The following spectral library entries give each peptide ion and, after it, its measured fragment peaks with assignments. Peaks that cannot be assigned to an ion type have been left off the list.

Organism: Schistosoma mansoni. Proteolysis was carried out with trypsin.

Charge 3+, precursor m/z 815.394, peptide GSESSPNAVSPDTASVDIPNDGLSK
187.108 / 18 int(VS)
201.123 / 77 int(LS)
212.103 / 45 int(PN)
213.087 / 32 int(PD)
234.145 / 45 y2
256.093 / 31 b3-H2O
283.140 / 69 int(PNA)
296.125 / 23 int(PDT-H2O)
302.135 / 28 int(SVD)
314.135 / 24 int(PDT)
327.131 / 48 int(PND)
373.173 / 14 int(ASVD)
382.210 / 40 int(PNAV)
401.166 / 30 int(ESSP)
404.250 / 89 y4
430.157 / 17 b5-H2O
469.241 / 104 int(PNAVS)
472.205 / 48 int(PDTAS)
497.236 / 40 int(PNDGL)
519.276 / 25 y5
633.321 / 26 y6
712.365 / 28 y7-H2O
730.373 / 1000 y7
801.376 / 18 a9
811.358 / 87 b9-H2O
829.370 / 53 b9
843.458 / 148 y8
898.396 / 15 b10-H2O
916.403 / 34 b10
958.484 / 335 y9
1144.583 / 160 y11
1215.625 / 16 y12
Reliability: fairly confident, 90%